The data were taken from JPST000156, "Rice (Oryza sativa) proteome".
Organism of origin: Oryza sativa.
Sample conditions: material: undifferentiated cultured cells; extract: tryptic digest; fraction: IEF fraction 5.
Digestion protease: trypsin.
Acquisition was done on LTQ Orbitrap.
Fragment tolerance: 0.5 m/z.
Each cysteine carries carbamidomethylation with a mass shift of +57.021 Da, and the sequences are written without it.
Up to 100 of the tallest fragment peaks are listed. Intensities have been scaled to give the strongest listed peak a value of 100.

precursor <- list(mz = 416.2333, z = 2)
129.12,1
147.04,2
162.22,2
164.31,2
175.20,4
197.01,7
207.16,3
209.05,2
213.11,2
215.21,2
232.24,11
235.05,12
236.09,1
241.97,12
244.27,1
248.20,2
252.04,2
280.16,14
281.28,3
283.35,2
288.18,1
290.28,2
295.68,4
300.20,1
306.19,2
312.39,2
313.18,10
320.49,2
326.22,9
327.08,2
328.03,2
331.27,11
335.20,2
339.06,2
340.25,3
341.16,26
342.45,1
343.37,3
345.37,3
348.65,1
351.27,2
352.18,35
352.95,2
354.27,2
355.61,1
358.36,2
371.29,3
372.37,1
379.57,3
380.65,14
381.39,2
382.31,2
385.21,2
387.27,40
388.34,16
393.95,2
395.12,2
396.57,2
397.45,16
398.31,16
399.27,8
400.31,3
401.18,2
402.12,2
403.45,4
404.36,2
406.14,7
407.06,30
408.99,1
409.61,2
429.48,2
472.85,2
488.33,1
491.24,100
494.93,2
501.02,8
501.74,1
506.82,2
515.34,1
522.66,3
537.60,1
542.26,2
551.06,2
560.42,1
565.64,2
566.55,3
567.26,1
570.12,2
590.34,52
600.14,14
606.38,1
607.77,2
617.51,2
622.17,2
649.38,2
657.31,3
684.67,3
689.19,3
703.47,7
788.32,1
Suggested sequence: GALVCVGR
Conf.: very high
Formula: C34H62N12O10S | Calculated monoisotopic mass: 830.4433 Da | Precursor mass error: +10.6 ppm | Explained intensity: 51% | Order taken from the database: G1-A2
Peak annotations:
491.24,y4
590.34,y5
352.18,y6^2+
407.06,prec-H2O^2+
341.16,b4
600.14,b6
241.97,b3
331.27,y3
232.24,y2
313.18,y3-H2O or a4
501.02,b5
703.47,y6
175.20,y1
657.31,b7